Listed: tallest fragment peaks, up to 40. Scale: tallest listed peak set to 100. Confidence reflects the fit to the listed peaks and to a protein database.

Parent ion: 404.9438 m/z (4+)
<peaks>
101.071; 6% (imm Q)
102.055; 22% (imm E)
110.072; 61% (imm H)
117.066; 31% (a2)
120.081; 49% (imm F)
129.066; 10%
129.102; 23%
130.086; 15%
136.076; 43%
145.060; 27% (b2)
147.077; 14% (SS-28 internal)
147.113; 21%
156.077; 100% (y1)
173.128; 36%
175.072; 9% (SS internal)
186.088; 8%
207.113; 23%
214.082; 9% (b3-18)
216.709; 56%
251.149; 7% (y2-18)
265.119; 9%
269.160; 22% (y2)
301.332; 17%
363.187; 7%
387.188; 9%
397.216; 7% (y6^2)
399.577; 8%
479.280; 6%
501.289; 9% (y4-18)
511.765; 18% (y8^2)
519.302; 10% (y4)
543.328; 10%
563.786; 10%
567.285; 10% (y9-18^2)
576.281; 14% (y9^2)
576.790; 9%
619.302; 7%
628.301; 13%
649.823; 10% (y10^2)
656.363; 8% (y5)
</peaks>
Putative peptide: SGSSFETQHHHLLH 0.99
Elemental formula: C70H101N23O22; Monoisotopic mass: 1615.7492 Da; Bond coverage: 9 of 13; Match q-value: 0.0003; Protein match: A-type voltage-gated potassium channel KCND2 (Kcnd2, Q9Z0V2); Position in protein: 470-483; Species: Mus musculus

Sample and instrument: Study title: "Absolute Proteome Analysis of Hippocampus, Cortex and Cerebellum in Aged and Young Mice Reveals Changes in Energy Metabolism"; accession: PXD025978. Biological source: Mus musculus. Recorded for this sample: strain: C57BL/10J; extract: SDS lysate, MED FASP LysC and trypsin digest. The digestion used trypsin. Spectra were acquired by HCD fragmentation; the instrument was Q Exactive HF.